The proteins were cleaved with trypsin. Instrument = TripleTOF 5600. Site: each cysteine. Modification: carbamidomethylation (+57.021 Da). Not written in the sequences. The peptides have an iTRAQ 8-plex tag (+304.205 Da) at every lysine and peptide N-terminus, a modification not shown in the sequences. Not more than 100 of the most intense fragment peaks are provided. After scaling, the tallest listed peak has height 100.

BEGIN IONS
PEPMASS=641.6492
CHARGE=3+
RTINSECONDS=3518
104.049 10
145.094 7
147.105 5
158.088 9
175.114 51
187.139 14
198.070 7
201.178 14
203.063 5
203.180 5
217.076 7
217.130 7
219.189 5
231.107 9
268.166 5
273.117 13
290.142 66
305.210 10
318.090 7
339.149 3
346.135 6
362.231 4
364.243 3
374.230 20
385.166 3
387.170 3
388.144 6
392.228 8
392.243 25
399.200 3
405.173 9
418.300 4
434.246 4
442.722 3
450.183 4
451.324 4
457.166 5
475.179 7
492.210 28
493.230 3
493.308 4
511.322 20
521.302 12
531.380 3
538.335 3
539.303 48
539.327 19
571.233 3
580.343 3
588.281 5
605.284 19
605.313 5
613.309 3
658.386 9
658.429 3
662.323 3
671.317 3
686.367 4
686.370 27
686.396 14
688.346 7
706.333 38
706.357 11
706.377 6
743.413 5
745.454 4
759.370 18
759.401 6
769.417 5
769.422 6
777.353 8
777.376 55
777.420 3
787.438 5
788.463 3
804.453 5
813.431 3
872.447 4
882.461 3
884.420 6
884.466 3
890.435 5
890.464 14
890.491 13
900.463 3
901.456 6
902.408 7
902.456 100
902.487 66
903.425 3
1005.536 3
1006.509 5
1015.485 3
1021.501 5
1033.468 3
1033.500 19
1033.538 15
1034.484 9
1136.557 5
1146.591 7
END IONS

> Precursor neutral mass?
Neutral mass = 3 × (m/z − 1.00728) = 1921.926 Da.

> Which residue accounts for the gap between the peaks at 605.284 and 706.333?
The observed gap, 101.049, agrees with the residue mass of threonine (T), 101.048.

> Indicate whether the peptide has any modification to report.
Yep: deamidation on N12.

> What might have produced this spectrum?
1. SFFTDMLATLSN(deam)DR, 99%

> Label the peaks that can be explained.
902.46: b5
290.14: y2
777.38: y7
539.30: b2
706.33: y6
492.21: y4
686.37: b3
392.24: b1
511.32: a2
1033.50: b6
605.28: y5
759.37: y7-H2O
890.46: y8
273.12: y2-NH3
521.30: b2-H2O
405.17: y3
658.39: a3
475.18: y4-NH3
1146.59: b7
388.14: y3-NH3
1021.50: y9
787.44: b4
769.42: b4-H2O
872.45: y8-H2O
364.24: a1
387.17: y3-H2O
1015.49: b6-H2O

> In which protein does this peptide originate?
Beta-glucosidase (Ahy_B08g091286, A0A444Y206), residues 374 to 387.

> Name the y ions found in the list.
y2, y3, y4, y5, y6, y7, y8 and y9.